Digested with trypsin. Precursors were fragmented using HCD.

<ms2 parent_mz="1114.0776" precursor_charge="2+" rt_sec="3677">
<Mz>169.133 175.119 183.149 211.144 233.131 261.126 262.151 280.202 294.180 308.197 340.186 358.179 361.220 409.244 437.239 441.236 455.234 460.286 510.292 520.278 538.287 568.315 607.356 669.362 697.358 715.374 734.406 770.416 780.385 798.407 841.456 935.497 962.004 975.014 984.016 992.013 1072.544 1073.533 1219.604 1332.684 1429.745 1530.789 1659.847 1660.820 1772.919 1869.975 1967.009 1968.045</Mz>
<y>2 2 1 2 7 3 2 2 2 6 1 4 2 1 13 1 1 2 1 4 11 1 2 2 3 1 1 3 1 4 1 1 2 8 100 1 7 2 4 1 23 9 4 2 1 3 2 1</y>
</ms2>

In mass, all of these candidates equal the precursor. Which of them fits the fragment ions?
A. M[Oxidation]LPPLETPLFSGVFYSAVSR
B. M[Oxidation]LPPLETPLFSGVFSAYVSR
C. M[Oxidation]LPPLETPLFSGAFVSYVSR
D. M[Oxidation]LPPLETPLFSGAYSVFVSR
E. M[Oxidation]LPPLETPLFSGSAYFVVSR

The answer is E.

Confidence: 99%
Assignments: 175.12 is y(1) +R, 262.15 is y(2) +S, 361.22 is y(3) +V, 460.29 is y(4) +V, 607.36 is y(5) +F, 770.42 is y(6) +Y, 841.46 is y(7) +A, 1072.54 is y(10) +SGS, 1219.60 is y(11) +F, 1332.68 is y(12) +L, 1429.75 is y(13) +P, 715.37 is y(13)²⁺, 1530.79 is y(14) +T, 1659.85 is y(15) +E, 1772.92 is y(16) +L, 1869.98 is y(17) +P, 935.50 is y(17)²⁺, 1967.01 is y(18) +P, 984.02 is y(18)²⁺, 261.13 is b(2) +M[Oxidation]L, 358.18 is b(3) +P, 455.23 is b(4) +P, 568.32 is b(5) +L, 697.36 is b(6) +E, 798.41 is b(7) +T, 975.01 is y(18)-H2O²⁺, 294.18 is b(3)-CH4SO, 734.41 is b(7)-CH4SO, 233.13 is a(2), 669.36 is a(6), 183.15 is internal LP-CO, 211.14 is internal LP, 308.20 is internal LPP, 340.19 is internal PLE, 437.24 is internal PPLE, 441.24 is internal PLET, 538.29 is internal PPLET